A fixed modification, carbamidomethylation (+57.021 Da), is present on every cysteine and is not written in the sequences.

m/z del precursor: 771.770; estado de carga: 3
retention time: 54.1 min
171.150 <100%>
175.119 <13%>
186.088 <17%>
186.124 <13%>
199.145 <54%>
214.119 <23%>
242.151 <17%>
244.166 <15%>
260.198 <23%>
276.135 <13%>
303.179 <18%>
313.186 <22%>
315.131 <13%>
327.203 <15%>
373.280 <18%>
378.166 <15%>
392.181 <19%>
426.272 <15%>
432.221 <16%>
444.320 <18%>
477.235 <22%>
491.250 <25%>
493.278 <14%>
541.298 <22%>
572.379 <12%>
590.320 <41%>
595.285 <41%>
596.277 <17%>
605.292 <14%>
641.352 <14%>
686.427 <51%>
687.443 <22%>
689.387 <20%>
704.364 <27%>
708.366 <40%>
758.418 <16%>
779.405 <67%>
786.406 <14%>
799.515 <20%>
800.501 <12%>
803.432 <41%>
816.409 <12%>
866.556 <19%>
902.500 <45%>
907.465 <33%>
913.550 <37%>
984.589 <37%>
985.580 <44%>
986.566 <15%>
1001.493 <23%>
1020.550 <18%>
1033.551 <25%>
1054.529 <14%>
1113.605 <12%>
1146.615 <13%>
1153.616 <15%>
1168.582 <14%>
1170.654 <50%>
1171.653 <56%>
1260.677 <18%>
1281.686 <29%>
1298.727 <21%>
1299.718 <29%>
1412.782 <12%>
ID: VVYDLVNVIQGEANLNQALIK
Confidence: almost certain, 99%
Mods: none; Elemental formula: C104H173N27O32; Calculated mass: 2312.2740 Da; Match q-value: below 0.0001; Precursor neutral mass: 2312.288 Da; Order not shown by the fragments: Y3-D4, I9-Q10, G11-E12, I20-K21
Interpreted peaks:
| m/z | ion |
|---|---|
| 260.198 | y2 +IK |
| 373.280 | y3 +L |
| 444.320 | y4 +A |
| 572.379 | y5 +Q |
| 686.427 | y6 +N |
| 799.515 | y7 +L |
| 913.550 | y8 +N |
| 984.589 | y9 +A |
| 1170.654 | y11 +GE |
| 199.145 | b2 +VV |
| 477.235 | b4 +YD |
| 590.320 | b5 +L |
| 689.387 | b6 +V |
| 803.432 | b7 +N |
| 902.500 | b8 +V |
| 1153.616 | y11-NH3 |
| 1281.686 | y12-NH3 |
| 641.352 | y12-NH3²⁺ |
| 786.406 | b7-NH3 |
| 171.150 | a2 |
| 186.088 | internal QG |
| 186.124 | internal VN-CO |
| 214.119 | internal VN |
| 242.151 | internal IQ |
| 313.186 | internal VNV |
| 315.131 | internal QGE |
| 327.203 | internal LVN |
| 378.166 | internal VYD |
| 392.181 | internal YDL |
| 426.272 | internal LVNV |
| 491.250 | internal VYDL |
| 1171.653 | y11 iso1 |
Apparently also in the isolation window: AGFPPIHLAEINFQALYEQR (3+, m/z 772.07): y1 175.119, b3 276.135, y2 303.179, y3 432.221, y4 595.285, y5 708.366, y6 779.405, y7 907.465, b10 1033.551, y8 1054.529, y9 1168.582, b12 1260.677

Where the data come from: Sample species: Burkholderia sp. H5.7(2011). Experimental condition: strain: SRS-46; genome: SAMN08567954; material: cells; treatment: untreated (no uranium); dose: 0 µM uranium; time: 1 day; medium: 4 M medium with 0.04% yeast extract. The protein sample was treated with trypsin for digestion. The peptides were measured on Q Exactive.